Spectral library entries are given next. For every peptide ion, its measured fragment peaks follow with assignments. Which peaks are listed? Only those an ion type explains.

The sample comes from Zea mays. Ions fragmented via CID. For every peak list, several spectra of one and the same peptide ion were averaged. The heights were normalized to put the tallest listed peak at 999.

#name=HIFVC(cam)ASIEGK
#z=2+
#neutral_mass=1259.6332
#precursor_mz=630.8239
m/z 223.153 intensidad 413 "a2"; m/z 251.146 intensidad 334 "b2"; m/z 315.160 intensidad 197 "y3-H2O";
m/z 398.209 intensidad 219 "b3"; m/z 764.347 intensidad 386 "y7"; m/z 797.370 intensidad 291 "b7-H2O";
m/z 815.370 intensidad 354 "b7"; m/z 863.417 intensidad 469 "y8"; m/z 910.448 intensidad 276 "b8-H2O";
m/z 1010.493 intensidad 999 "y9"; m/z 1057.495 intensidad 258 "b9"; m/z 1123.568 intensidad 388 "y10"
Assignment confidence: confident

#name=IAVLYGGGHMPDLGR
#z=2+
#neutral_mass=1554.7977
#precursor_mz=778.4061
m/z 277.148 intensidad 105 "int LY"; m/z 284.199 intensidad 160 "b3"; m/z 345.213 intensidad 135 "y3";
m/z 557.302 intensidad 283 "y5"; m/z 560.339 intensidad 208 "b5"; m/z 636.802 intensidad 209 "y12²⁺";
m/z 686.332 intensidad 189 "y13²⁺"; m/z 688.342 intensidad 161 "y6"; m/z 769.879 intensidad 109 "precursor-NH3²⁺";
m/z 868.456 intensidad 149 "b9"; m/z 939.442 intensidad 122 "y9"; m/z 996.451 intensidad 999 "y10";
m/z 999.497 intensidad 179 "b10"; m/z 1159.508 intensidad 596 "y11"
Assignment confidence: confident

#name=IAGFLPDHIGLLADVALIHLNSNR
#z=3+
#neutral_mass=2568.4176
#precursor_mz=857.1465
m/z 361.215 intensidad 287 "a4"; m/z 389.211 intensidad 471 "b4"; m/z 427.227 intensidad 157 "y7²⁺";
m/z 474.300 intensidad 174 "a5"; m/z 490.228 intensidad 226 "y4"; m/z 502.293 intensidad 262 "b5";
m/z 519.289 intensidad 127 "y9²⁺"; m/z 568.823 intensidad 147 "y10²⁺"; m/z 603.309 intensidad 343 "y5";
m/z 717.378 intensidad 270 "b14²⁺"; m/z 740.368 intensidad 999 "y6"; m/z 795.757 intensidad 174 "y22³⁺";
m/z 802.433 intensidad 226 "b16²⁺"; m/z 853.452 intensidad 473 "y7"; m/z 928.512 intensidad 82 "y17²⁺";
m/z 929.015 intensidad 132 "y17²⁺ M+1"; m/z 964.513 intensidad 115 "b9"; m/z 966.534 intensidad 323 "y8";
m/z 984.051 intensidad 115 "b19²⁺"; m/z 1034.554 intensidad 910 "y19²⁺"; m/z 1037.569 intensidad 190 "y9";
m/z 1038.561 intensidad 196 "y9 M+1"; m/z 1136.629 intensidad 90 "y10"
Assignment confidence: confident

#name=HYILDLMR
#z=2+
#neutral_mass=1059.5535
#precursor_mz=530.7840
m/z 273.129 intensidad 252 "a2"; m/z 289.126 intensidad 39 "y2-NH3"; m/z 301.124 intensidad 225 "b2";
m/z 396.196 intensidad 126 "b3-H2O"; m/z 402.212 intensidad 29 "y3-NH3"; m/z 414.208 intensidad 94 "b3";
m/z 419.237 intensidad 222 "y3"; m/z 455.277 intensidad 26 "int ILDL"; m/z 505.258 intensidad 51 "int YILD";
m/z 517.234 intensidad 35 "y4-NH3"; m/z 521.770 intensidad 24 "precursor-H2O²⁺"; m/z 527.292 intensidad 17 "b4";
m/z 534.262 intensidad 123 "y4"; m/z 624.310 intensidad 21 "b5-H2O"; m/z 630.322 intensidad 27 "y5-NH3";
m/z 642.315 intensidad 130 "b5"; m/z 647.344 intensidad 429 "y5"; m/z 727.402 intensidad 27 "a6";
m/z 742.415 intensidad 19 "y6-H2O"; m/z 743.404 intensidad 26 "y6-NH3"; m/z 755.398 intensidad 42 "b6";
m/z 760.428 intensidad 999 "y6"; m/z 906.467 intensidad 28 "y7-NH3"; m/z 923.489 intensidad 832 "y7"
Assignment confidence: confident

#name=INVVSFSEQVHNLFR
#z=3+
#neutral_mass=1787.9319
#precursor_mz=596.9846
m/z 313.179 intensidad 73 "int NVV"; m/z 327.198 intensidad 151 "b3"; m/z 549.307 intensidad 442 "y4";
m/z 565.280 intensidad 102 "y9²⁺"; m/z 638.815 intensidad 195 "y10²⁺"; m/z 639.316 intensidad 201 "y10²⁺ M+1";
m/z 682.330 intensidad 999 "y11²⁺"; m/z 686.363 intensidad 471 "y5"; m/z 722.857 intensidad 77 "y12-H2O²⁺";
m/z 723.348 intensidad 79 "y12-NH3²⁺"; m/z 731.865 intensidad 662 "y12²⁺"; m/z 772.387 intensidad 65 "y13-H2O²⁺";
m/z 772.892 intensidad 91 "y13-NH3²⁺"; m/z 781.398 intensidad 450 "y13²⁺"; m/z 785.430 intensidad 314 "y6";
m/z 838.419 intensidad 222 "y14²⁺"; m/z 913.487 intensidad 223 "y7"; m/z 1042.526 intensidad 127 "y8";
m/z 1129.559 intensidad 195 "y9"
Assignment confidence: confident